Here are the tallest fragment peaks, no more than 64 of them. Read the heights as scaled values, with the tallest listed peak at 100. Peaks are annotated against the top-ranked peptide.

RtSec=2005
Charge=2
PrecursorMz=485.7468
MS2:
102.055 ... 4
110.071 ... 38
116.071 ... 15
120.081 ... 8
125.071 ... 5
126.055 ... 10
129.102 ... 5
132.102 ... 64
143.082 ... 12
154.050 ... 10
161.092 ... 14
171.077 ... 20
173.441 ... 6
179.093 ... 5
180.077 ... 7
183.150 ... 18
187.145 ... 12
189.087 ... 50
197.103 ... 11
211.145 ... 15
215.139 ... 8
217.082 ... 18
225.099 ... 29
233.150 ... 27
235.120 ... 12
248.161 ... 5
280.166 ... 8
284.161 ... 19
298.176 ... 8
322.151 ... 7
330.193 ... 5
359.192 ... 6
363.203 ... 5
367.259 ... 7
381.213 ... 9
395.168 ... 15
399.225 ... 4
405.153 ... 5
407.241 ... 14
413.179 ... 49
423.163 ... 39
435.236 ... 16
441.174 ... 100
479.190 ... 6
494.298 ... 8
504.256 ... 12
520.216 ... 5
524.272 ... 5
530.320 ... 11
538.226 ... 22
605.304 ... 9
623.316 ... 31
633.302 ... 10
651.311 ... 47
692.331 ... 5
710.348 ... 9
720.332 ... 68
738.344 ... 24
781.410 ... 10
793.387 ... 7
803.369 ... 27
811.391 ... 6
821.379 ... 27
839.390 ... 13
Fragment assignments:
102.055 → immonium E
110.071 → immonium H
132.102 → y1
183.150 → PL-CO internal
189.087 → a2
197.103 → SH-CO internal
211.145 → PL internal
215.139 → y2-H2O
217.082 → b2
225.099 → SH internal
233.150 → y2
235.120 → HP internal
280.166 → PLS-H2O internal
298.176 → PLS internal
322.151 → SHP internal
399.225 → PLST internal
413.179 → a4
423.163 → b4-H2O
435.236 → SHPL internal
441.174 → b4
520.216 → b5-H2O
530.320 → y5
538.226 → b5
623.316 → a6
633.302 → b6-H2O
651.311 → b6
710.348 → a7
720.332 → b7-H2O
738.344 → b7
811.391 → a8
821.379 → b8-H2O
839.390 → b8
First choice: SESHPLSTI
Conf.: almost certain
PTMs: none; Molecular formula: C41H67N11O16; Monoisotopic mass: 969.4767 Da; Intensity explained: 72%; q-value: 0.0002; Protein: Transcription factor TFIIIB component B'' homolog (BDP1, A6H8Y1); Residues: 113-121; Observed mass: 969.479 Da; Order taken from the database: S1-E2, S3-H4

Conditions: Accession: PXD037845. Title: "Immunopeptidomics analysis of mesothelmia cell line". The sample was taken from Homo sapiens. HLA class I immunopeptidome of a patient-derived epithelioid mesothelioma cell line, explored to find candidate tumor antigens (cancer testis antigens, endogenous retrovirus-derived and modified peptides) for vaccines. HLA-I peptides were immunoprecipitated from one cell line and fractionated into 10 pooled RP-HPLC fractions, each analysed by LC-MS/MS. Sample preparation did not include digestion with a protease. Instrument for these spectra: Orbitrap Fusion.